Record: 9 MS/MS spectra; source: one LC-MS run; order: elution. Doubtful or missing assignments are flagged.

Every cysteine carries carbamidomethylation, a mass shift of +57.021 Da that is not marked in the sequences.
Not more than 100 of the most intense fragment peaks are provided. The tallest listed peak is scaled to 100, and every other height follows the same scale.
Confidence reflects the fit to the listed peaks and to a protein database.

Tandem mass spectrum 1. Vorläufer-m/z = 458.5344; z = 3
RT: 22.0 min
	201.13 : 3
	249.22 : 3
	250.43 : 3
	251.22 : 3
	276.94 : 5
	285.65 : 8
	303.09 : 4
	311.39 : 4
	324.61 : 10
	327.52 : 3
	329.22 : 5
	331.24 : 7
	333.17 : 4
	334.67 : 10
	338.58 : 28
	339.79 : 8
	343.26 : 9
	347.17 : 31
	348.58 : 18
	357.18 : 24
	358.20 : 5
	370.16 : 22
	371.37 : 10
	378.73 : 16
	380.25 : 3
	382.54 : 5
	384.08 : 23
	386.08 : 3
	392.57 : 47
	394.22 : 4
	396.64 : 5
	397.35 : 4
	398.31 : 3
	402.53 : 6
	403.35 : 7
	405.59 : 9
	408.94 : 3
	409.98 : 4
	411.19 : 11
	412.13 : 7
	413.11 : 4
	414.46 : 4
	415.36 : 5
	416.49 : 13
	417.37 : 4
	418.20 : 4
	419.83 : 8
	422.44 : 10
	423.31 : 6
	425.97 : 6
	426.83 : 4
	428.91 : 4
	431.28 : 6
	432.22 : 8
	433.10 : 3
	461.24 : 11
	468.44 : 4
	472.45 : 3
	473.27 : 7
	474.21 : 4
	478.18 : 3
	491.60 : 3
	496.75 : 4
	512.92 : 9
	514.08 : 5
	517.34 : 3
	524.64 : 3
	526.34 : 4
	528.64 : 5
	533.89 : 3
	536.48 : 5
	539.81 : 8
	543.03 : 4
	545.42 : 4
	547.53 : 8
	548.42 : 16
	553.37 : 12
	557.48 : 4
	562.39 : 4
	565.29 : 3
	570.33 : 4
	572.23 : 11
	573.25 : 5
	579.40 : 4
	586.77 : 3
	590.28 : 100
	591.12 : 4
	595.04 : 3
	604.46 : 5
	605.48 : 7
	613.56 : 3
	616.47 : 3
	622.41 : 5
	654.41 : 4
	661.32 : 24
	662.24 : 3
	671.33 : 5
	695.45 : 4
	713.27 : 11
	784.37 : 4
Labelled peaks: 347.17 -> y3 +T[Formyl]AK | 461.24 -> y4 +N | 590.28 -> y5 +E | 661.32 -> y6 +A | 251.22 -> b2 +IH | 713.27 -> b6 | 357.18 -> b6++ | 784.37 -> b7 +A | 392.57 -> b7++ | 572.23 -> y5-H2O | 411.19 -> y7++ or a4 | 553.37 -> b5 or y10-H2O++ | 591.12 -> y5 M+1 | 662.24 -> y6 M+1
Peptide call: IHMGNCAENT[Formyl]AK (prob. 90%)
Calculated mass: 1372.5864 Da
Mass error: -3.6 ppm

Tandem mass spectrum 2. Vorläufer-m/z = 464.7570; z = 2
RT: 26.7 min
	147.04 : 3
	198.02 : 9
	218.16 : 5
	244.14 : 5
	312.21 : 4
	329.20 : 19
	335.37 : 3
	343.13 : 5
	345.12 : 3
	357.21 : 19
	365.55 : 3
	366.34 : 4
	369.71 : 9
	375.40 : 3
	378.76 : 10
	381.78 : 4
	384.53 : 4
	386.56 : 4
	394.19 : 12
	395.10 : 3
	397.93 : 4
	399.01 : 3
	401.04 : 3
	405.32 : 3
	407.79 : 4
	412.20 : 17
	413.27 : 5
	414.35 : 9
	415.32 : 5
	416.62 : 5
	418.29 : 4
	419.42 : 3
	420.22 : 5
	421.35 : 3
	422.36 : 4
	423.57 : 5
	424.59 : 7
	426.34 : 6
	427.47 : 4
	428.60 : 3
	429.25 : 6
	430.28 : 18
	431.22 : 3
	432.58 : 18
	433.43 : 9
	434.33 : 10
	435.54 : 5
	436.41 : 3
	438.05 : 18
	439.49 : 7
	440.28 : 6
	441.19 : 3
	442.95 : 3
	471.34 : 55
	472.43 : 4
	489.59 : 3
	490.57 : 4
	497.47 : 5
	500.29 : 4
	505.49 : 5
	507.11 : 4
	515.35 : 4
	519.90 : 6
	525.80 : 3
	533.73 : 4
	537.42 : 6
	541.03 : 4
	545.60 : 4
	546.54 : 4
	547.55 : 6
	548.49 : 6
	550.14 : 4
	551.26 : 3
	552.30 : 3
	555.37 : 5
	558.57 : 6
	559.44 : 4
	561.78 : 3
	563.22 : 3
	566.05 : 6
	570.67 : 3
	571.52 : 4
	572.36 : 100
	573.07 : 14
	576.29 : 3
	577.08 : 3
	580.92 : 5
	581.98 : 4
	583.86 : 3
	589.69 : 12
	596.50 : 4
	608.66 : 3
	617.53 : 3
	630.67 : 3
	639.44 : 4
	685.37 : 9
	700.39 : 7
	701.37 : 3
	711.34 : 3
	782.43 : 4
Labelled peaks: 147.04 -> y1 +K | 218.16 -> y2 +A | 414.35 -> y4 +PV | 471.34 -> y5 +G | 572.36 -> y6 +T | 685.37 -> y7 +I | 378.76 -> y8++ +A | 244.14 -> b3 +[Formyl]-GSA | 357.21 -> b4 +I | 515.35 -> b6 +TG | 711.34 -> b8 +PV | 782.43 -> b9 +A | 555.37 -> y6-NH3 | 369.71 -> y8-H2O++ | 329.20 -> a4 | 430.28 -> a5 | 472.43 -> y5 M+1
Peptide call: [Formyl]-GSAITGPVAK (prob. 65%); alternatively GS[Formyl]AITGPVAK (prob. 25%)
Too few site-determining ions to place the modification firmly.

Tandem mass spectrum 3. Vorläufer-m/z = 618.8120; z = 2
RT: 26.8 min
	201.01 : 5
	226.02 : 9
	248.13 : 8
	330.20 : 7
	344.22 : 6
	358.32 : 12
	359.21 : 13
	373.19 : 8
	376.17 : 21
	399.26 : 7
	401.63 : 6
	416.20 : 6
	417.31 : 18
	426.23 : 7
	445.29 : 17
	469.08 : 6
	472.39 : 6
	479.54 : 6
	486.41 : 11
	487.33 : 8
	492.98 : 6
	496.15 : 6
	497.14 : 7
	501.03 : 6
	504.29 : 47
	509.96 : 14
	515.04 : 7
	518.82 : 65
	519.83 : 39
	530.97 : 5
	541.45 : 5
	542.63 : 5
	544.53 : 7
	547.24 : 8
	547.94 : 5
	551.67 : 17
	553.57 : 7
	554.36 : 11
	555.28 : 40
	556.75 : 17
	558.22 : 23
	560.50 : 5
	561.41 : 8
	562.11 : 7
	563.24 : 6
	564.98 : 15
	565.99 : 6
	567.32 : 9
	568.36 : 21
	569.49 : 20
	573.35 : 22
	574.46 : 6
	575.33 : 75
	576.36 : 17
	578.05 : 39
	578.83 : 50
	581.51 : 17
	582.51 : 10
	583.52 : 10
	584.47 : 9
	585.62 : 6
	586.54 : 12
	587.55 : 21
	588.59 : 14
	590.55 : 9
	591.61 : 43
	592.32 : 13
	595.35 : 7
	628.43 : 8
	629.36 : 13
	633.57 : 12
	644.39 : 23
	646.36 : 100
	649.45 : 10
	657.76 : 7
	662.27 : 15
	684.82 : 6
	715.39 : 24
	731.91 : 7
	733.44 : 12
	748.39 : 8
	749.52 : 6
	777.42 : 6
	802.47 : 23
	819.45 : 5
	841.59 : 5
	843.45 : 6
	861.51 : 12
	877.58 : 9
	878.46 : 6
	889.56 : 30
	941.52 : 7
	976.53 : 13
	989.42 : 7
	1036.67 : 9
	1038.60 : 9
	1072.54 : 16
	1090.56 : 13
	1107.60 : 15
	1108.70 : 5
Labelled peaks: 248.13 -> y2 +TK | 376.17 -> y3 +Q | 504.29 -> y4 +Q | 575.33 -> y5 +A | 646.36 -> y6 +A | 802.47 -> y7 +K[Formyl] | 889.56 -> y8 +S | 445.29 -> y8++ | 1036.67 -> y9 +F | 518.82 -> y9++ | 1107.60 -> y10 +A | 554.36 -> y10++ | 201.01 -> b2 +EA | 662.27 -> b6 | 733.44 -> b7 +A | 861.51 -> b8 +Q | 989.42 -> b9 +Q | 1090.56 -> b10 +T | 359.21 -> y3-NH3 | 629.36 -> y6-NH3 | 330.20 -> b3-H2O | 573.35 -> b5-H2O | 644.39 -> b6-H2O | 715.39 -> b7-H2O | 843.45 -> b8-H2O | 1072.54 -> b10-H2O | 574.46 -> b5-H2O M+1 | 576.36 -> y5 M+1 | 1108.70 -> y10 M+1
Peptide call: EAFSK[Formyl]AAQQTK (prob. 90%)
Calculated mass: 1235.6146 Da
Mass error: -4.2 ppm

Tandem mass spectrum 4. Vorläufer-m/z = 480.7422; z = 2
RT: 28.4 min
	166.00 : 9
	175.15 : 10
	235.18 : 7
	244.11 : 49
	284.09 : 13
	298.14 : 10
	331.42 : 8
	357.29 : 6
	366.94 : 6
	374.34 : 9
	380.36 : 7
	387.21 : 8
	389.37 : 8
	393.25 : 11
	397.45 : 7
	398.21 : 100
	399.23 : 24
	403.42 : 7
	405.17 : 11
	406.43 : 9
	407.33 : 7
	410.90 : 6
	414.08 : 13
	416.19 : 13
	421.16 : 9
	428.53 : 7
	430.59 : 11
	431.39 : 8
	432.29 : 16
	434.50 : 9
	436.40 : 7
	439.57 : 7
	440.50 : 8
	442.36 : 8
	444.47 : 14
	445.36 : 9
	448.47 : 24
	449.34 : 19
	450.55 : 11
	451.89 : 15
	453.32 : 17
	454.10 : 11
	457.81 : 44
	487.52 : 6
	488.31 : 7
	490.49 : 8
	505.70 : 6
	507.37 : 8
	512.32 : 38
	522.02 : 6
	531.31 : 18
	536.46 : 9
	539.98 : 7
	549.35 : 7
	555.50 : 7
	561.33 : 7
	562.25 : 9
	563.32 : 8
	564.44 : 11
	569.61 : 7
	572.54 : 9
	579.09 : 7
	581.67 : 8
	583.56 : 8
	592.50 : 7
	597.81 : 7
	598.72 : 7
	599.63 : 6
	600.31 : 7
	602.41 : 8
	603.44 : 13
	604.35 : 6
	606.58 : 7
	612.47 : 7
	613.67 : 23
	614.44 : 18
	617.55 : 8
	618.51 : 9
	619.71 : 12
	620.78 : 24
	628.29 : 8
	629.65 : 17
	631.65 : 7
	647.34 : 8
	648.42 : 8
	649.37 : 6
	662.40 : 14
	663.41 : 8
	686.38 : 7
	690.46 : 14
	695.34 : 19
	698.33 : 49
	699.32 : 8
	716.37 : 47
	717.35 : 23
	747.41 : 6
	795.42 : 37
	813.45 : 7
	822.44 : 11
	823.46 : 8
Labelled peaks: 175.15 -> y1 +R | 399.23 -> y3 +SH | 512.32 -> y4 +I | 698.33 -> y5 +W | 795.42 -> y6 +P | 398.21 -> y6++ | 166.00 -> b1 +[Formyl]-H | 562.25 -> b4 +PWI | 649.37 -> b5 +S | 235.18 -> a2 | 421.16 -> a3 | 699.32 -> y5 M+1
Peptide call: [Formyl]-HPWISHR (prob. 90%)
Calculated mass: 959.4726 Da
Mass error: -2.8 ppm

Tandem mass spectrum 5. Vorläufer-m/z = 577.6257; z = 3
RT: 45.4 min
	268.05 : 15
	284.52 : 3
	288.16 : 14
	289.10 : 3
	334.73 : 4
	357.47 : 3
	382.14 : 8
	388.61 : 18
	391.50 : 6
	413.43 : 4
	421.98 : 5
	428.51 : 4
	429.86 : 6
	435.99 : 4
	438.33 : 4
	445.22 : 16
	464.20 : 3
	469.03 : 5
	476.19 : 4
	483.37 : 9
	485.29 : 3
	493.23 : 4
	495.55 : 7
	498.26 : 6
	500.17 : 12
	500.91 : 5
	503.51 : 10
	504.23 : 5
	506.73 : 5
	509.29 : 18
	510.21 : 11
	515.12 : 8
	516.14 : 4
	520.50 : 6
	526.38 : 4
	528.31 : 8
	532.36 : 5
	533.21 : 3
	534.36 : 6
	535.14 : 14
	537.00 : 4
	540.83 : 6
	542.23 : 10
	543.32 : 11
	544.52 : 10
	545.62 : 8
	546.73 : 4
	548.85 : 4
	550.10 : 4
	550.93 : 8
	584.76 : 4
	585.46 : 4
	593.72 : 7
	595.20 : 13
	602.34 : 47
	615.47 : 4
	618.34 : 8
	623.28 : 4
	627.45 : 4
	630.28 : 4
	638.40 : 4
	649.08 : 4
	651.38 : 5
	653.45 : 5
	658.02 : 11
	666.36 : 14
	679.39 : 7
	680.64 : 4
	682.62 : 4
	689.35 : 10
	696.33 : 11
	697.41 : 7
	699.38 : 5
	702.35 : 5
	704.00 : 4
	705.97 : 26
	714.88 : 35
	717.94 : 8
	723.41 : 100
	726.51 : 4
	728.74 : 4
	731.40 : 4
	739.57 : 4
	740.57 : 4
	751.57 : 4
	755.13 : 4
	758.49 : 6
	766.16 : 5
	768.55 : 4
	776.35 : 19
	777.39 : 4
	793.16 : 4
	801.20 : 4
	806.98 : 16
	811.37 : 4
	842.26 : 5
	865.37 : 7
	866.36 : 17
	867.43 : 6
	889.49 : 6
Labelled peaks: 503.51 -> y4 | 618.34 -> y5 +D | 689.35 -> y6 +A | 776.35 -> y7 +S | 889.49 -> y8 +L | 445.22 -> y8++ | 509.29 -> y9++ +Q | 602.34 -> y10++ +W | 666.36 -> y11++ +Q | 723.41 -> y12++ +N | 528.31 -> b4 | 696.33 -> b5-H2O | 388.61 -> y7++ or y3 | 777.39 -> y7 M+1
Peptide call: [Formyl]-EKNQWQLSADDLKK (prob. 45%); alternatively EK[Formyl]NQWQLSADDLKK (prob. 40%)
Too few site-determining ions to place the modification firmly.
Protein match: 2',3'-cyclic-nucleotide 3'-phosphodiesterase (Cnp, P16330)
Residues: 162-175

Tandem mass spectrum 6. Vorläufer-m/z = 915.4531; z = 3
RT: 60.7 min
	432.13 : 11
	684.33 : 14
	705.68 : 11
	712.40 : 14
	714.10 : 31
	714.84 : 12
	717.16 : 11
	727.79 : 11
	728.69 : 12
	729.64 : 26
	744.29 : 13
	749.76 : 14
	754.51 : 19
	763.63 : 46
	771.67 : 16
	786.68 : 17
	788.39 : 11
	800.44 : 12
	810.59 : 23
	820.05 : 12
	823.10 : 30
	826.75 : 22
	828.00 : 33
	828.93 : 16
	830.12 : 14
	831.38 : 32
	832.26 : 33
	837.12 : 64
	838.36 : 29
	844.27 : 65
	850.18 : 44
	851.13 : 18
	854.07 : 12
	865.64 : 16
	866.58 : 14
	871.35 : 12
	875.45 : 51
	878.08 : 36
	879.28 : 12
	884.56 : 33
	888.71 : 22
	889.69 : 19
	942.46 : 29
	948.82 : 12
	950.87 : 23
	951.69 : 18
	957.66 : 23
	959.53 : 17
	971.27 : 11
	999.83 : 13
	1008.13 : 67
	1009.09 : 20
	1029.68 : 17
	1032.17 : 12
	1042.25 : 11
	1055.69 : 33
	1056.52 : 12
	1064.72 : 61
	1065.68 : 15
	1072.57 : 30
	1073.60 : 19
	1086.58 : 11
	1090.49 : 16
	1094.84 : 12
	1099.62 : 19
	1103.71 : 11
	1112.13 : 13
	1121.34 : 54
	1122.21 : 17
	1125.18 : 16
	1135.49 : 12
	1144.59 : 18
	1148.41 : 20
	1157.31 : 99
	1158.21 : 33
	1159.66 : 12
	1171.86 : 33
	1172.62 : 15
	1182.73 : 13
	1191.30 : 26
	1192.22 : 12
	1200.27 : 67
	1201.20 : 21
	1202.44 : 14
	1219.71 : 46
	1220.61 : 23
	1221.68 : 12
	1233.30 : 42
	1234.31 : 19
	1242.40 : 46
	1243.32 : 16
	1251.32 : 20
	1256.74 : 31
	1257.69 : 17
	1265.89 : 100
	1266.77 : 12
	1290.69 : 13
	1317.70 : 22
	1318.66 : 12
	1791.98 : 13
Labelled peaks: 432.13 -> y4 | 684.33 -> y6 +HN[Deamidated] | 831.38 -> y7 +F | 959.53 -> y8 +Q | 1072.57 -> y9 +L | 1219.71 -> y10 +F | 1290.69 -> y11 +A | 714.10 -> y12++ +H | 850.18 -> y14++ +RD | 950.87 -> y16++ +SD | 1008.13 -> y17++ +N | 1064.72 -> y18++ +L | 1121.34 -> y19++ +L | 1171.86 -> y20++ +T | 1200.27 -> y21++ +G | 1265.89 -> y22++ +M | 878.08 -> y23+++ +T | 1317.70 -> b12 | 763.63 -> b14++ +HA | 837.12 -> b15++ +F | 957.66 -> b17++ +LQ | 1099.62 -> b19++ +FH | 1157.31 -> b20++ +N[Deamidated] | 1251.32 -> b22++ +ST | 712.40 -> b7-H2O | 754.51 -> b14-H2O++ | 828.00 -> b15-H2O++ | 884.56 -> b16-H2O++ | 844.27 -> y22+++ or b8 | 1073.60 -> y9 M+1 | 1220.61 -> y10 M+1 | 1318.66 -> b12 M+1
Peptide call: LTMGTLLNSDRDHAFLQFHN[Deamidated]STPK (prob. 98%)
Calculated mass: 2743.3388 Da
Mass error: -0.5 ppm
Protein match: Voltage-dependent calcium channel gamma-3 subunit (Cacng3, Q9JJV5)
Residues: 274-297

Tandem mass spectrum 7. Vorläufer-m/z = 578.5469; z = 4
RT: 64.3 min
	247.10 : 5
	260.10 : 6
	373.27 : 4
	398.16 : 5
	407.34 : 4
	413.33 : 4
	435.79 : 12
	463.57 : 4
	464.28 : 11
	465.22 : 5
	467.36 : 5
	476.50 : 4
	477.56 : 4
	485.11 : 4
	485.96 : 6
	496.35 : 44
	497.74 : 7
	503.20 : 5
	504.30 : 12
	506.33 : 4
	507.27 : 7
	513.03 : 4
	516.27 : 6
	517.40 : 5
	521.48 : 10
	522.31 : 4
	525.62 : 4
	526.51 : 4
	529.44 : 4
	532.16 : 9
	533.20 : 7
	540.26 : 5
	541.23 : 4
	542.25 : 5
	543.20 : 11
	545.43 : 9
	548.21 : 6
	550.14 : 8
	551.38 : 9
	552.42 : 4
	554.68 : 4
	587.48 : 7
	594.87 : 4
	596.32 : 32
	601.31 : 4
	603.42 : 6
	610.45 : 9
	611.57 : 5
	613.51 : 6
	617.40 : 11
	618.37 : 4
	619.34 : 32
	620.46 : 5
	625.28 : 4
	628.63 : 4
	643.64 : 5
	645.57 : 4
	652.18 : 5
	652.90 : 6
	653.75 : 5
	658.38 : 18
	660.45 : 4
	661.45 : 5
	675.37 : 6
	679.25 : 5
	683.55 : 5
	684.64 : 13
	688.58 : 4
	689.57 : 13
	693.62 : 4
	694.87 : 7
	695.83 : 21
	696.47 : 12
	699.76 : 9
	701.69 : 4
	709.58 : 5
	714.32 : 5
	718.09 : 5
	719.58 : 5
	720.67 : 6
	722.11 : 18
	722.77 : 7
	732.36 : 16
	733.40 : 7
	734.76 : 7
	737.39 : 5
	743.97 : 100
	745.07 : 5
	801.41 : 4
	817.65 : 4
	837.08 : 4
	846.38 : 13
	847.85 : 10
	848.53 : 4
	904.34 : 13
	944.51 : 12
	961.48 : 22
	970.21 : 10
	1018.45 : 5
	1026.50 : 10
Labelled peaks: 260.10 -> y2 +IK | 373.27 -> y3 +L | 504.30 -> y4 +M | 617.40 -> y5 +I | 732.36 -> y6 +D | 846.38 -> y7 +N | 961.48 -> y8 +D | 695.83 -> y18+++ | 619.34 -> b11++ | 847.85 -> b15++ | 904.34 -> b16++ +I | 970.21 -> b17++ +M | 1026.50 -> b18++ +L | 944.51 -> y8-NH3 | 658.38 -> b6-H2O | 610.45 -> b11-H2O++ | 618.37 -> y5 M+1
Peptide call: IITHPNFNGNT[Formyl]LDNDIMLIK (prob. 85%)
Calculated mass: 2310.1678 Da
Mass error: -4.0 ppm
Protein match: Trypsin (P00761)
Residues: 78-97

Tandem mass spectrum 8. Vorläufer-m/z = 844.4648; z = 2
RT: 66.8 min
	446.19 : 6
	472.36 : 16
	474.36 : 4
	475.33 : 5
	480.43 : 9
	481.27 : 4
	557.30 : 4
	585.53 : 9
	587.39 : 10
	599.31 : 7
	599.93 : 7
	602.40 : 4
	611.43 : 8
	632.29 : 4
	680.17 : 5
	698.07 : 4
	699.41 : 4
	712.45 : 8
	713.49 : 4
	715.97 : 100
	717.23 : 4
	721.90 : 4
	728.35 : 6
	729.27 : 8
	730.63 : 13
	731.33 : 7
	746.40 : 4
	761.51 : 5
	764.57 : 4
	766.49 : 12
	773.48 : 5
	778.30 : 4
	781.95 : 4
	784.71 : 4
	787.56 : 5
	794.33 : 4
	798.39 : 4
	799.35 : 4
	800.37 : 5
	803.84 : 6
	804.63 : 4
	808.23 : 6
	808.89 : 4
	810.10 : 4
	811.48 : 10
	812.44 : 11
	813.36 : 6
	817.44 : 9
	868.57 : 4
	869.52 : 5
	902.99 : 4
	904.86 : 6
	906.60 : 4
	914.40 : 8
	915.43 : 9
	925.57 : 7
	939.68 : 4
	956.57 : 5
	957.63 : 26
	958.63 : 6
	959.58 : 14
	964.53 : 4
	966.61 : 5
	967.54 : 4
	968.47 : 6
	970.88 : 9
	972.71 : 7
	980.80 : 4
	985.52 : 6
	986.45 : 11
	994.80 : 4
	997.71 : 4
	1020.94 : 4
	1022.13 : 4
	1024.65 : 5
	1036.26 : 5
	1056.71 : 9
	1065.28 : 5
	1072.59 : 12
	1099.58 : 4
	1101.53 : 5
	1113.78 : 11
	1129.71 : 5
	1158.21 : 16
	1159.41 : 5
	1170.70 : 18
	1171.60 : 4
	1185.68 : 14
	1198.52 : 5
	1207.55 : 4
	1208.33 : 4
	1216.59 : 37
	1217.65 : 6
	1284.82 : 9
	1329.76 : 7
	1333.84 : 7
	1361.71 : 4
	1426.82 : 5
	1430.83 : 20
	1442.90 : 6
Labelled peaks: 472.36 -> y4 | 587.39 -> y5 +D | 957.63 -> y8 +KLE | 1056.71 -> y9 +V | 1113.78 -> y10 +G | 1170.70 -> y11 +G | 1333.84 -> y12 +Y | 1430.83 -> y13 +P | 715.97 -> y13++ | 766.49 -> y14++ +T | 632.29 -> b7 | 731.33 -> b8 +V | 1101.53 -> b11 +KLE | 1216.59 -> b12 +D | 1329.76 -> b13 +L | 1442.90 -> b14 +I | 699.41 -> y6-NH3 | 811.48 -> y7-H2O | 812.44 -> y7-NH3 | 939.68 -> y8-H2O | 1198.52 -> b12-H2O | 813.36 -> y7-NH3 M+1 | 958.63 -> y8 M+1 | 1171.60 -> y11 M+1 | 1217.65 -> b12 M+1
Peptide call: [Formyl]-GATPYGGVKLEDLIVK (prob. 85%)
Calculated mass: 1686.9192 Da
Mass error: -2.5 ppm

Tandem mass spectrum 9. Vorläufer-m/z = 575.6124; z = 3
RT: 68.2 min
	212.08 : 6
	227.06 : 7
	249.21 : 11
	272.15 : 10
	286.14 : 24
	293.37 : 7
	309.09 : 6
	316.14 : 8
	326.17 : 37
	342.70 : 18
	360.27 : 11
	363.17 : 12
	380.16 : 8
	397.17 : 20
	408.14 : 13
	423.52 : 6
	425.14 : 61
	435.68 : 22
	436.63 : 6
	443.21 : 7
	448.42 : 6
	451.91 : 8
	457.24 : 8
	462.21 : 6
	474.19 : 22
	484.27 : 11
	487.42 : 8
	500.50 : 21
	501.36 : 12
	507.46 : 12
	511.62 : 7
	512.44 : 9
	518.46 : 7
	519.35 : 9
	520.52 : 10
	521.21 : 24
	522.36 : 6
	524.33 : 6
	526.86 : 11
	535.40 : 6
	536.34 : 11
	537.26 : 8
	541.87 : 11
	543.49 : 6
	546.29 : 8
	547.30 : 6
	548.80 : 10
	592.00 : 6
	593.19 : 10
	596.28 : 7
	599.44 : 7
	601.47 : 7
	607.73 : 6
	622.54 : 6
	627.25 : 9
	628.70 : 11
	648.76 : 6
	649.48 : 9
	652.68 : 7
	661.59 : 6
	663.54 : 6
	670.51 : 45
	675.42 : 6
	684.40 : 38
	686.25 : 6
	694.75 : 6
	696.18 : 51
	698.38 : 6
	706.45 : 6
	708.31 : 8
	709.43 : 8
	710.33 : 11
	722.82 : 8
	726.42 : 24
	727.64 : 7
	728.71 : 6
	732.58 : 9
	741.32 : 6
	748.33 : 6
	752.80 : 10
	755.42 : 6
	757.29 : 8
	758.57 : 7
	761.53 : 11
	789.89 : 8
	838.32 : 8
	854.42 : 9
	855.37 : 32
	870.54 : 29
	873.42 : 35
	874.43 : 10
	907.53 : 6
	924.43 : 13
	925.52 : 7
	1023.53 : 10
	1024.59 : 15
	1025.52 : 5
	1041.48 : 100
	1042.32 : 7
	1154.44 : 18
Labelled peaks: 360.27 -> y3 +NVK | 474.19 -> y4 +N | 684.40 -> y6 +IP | 342.70 -> y6++ | 870.54 -> y7 +W | 435.68 -> y7++ | 500.50 -> y8++ +E | 748.33 -> y12++ | 627.25 -> b5 | 726.42 -> b6 +V | 855.37 -> b7 +E | 1041.48 -> b8 +W | 521.21 -> b8++ | 1154.44 -> b9 +I | 789.89 -> b13++ | 457.24 -> y4-NH3 | 212.08 -> b2-H2O | 462.21 -> b4-H2O | 708.31 -> b6-H2O | 512.44 -> b8-H2O++ | 698.38 -> a6 | 1042.32 -> b8 M+1
Peptide call: [Formyl]-NSSYFVEWIPNNVK (prob. 50%); alternatively NS[Formyl]SYFVEWIPNNVK (prob. 35%)
Too few site-determining ions to place the modification firmly.

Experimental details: Species listed for the study: Mus musculus and Rattus norvegicus. Enzyme used for proteolysis: trypsin. Ion dissociation was performed by CID. Expect fragment mass errors of up to 0.5 m/z.